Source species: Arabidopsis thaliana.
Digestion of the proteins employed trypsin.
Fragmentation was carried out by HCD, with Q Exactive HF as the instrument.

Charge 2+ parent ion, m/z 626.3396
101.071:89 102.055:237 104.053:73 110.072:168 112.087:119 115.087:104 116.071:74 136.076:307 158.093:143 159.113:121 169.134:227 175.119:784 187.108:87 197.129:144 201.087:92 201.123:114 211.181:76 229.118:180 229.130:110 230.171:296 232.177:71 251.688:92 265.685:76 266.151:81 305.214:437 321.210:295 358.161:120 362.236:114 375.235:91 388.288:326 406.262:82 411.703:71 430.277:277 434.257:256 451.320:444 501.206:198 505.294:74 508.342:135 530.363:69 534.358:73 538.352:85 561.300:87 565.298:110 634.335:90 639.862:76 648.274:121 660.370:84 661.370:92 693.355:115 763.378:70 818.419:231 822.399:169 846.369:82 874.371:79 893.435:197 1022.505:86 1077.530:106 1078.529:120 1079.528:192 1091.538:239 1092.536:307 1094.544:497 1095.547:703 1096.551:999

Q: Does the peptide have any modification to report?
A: Yes, this peptide carries a TMTpro tag on the N-terminus.

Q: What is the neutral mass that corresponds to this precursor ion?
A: Take the m/z, subtract 1.00728, multiply what remains by 2, and you get 1250.665 Da.

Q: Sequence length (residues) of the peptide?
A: 8 residues in total.

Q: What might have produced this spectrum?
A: [TMTpro]-EMQEALAR (near certain)

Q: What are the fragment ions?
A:
* 175.119 = y(1)
* 430.277 = y(4)
* 818.419 = y(7)
* 434.257 = b(1)
* 565.298 = b(2)
* 693.355 = b(3)
* 822.399 = b(4)
* 893.435 = b(5)
* 158.093 = y(1)-NH3
* 229.130 = y(2)-NH3
* 406.262 = a(1)
* 101.071 = imm(Q)
* 102.055 = imm(E)
* 104.053 = imm(M)
* 112.087 = imm(R-NH3)
* 305.214 = tag ion

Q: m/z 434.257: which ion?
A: m/z 434.257: b(1), the first residue (E), charge 1+.

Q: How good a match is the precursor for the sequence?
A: +2.6 ppm, based on a calculated m/z of 626.3380.